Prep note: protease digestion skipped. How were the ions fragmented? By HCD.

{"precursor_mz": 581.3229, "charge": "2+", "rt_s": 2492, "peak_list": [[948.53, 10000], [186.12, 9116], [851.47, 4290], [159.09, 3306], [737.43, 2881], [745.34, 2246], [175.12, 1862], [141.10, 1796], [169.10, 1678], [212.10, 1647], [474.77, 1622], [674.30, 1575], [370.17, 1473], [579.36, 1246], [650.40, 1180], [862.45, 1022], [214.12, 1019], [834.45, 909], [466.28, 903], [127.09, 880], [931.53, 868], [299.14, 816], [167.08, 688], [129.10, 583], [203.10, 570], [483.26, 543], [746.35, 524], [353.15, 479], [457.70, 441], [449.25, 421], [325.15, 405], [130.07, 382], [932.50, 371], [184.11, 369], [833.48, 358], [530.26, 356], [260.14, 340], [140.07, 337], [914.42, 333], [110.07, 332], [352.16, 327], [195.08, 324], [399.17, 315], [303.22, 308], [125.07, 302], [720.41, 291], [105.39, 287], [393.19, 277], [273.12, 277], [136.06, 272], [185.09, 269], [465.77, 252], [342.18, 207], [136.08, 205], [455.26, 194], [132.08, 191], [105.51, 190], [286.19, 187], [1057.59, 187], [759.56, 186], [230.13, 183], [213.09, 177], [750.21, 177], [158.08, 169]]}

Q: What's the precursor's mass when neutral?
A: 1160.631 Da = 2 × (m/z − 1.00728).

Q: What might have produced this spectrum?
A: NVPNSAIYKR, probability 0.99

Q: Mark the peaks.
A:
175.12: y1
303.22: y2
466.28: y3
579.36: y4
650.40: y5
737.43: y6
851.47: y7
948.53: y8
474.77: y8++
214.12: b2
286.19: y2-NH3
449.25: y3-NH3
834.45: y7-NH3
465.77: y8-H2O++
186.12: a2
184.11: int. PN-CO
212.10: int. PN
273.12: int. NSA
299.14: int. PNS
370.17: int. PNSA
483.26: int. PNSAI
136.08: immonium Y

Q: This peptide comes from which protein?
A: Protein polybromo-1 (PBRM1, Q86U86), residues 463 to 472.

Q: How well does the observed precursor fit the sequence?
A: Theoretical m/z 581.3224; mass error +0.9 ppm.